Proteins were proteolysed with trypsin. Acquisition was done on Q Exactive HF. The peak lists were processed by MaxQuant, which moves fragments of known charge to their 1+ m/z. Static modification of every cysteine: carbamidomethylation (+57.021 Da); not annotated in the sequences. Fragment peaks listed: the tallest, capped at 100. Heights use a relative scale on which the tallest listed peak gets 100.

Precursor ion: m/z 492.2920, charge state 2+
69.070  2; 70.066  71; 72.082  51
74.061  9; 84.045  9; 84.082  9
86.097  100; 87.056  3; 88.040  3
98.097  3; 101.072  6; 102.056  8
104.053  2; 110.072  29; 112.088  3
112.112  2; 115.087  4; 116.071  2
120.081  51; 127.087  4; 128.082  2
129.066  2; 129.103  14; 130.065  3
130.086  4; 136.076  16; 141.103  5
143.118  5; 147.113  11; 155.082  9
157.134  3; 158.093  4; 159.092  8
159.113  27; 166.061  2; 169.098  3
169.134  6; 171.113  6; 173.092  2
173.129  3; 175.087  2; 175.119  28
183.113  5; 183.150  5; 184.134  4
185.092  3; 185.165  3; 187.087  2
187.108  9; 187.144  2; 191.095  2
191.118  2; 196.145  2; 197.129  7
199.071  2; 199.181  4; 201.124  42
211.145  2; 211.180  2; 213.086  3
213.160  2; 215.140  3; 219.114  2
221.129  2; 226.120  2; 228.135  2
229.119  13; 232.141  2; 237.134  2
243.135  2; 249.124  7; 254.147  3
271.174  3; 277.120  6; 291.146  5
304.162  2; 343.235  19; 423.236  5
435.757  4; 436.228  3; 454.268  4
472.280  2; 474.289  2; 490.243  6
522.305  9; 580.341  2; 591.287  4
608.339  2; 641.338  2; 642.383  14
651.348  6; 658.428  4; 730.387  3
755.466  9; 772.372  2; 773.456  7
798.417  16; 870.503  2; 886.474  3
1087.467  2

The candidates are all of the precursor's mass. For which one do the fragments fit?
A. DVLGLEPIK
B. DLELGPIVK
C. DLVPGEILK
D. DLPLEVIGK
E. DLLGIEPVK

E. Matched b and y ions stand at 1 for A, 3 for B, 3 for C, 3 for D and 6 for E.

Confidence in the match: probable, 95%
Interpreted peaks:
70.066,immonium P
72.082,immonium V
84.045,immonium E-H2O
84.082,immonium K-NH3
86.097,immonium L/I
88.040,a1
102.056,immonium E
129.103,y1-H2O
130.086,y1-NH3
143.118,internal LG-CO
147.113,y1
169.134,internal PV-CO
171.113,internal LG
197.129,internal PV
201.124,a2
215.140,internal IE-CO
229.119,b2
243.135,internal IE
343.235,y3
454.268,y4-H2O
472.280,y4
642.383,y6
755.466,y7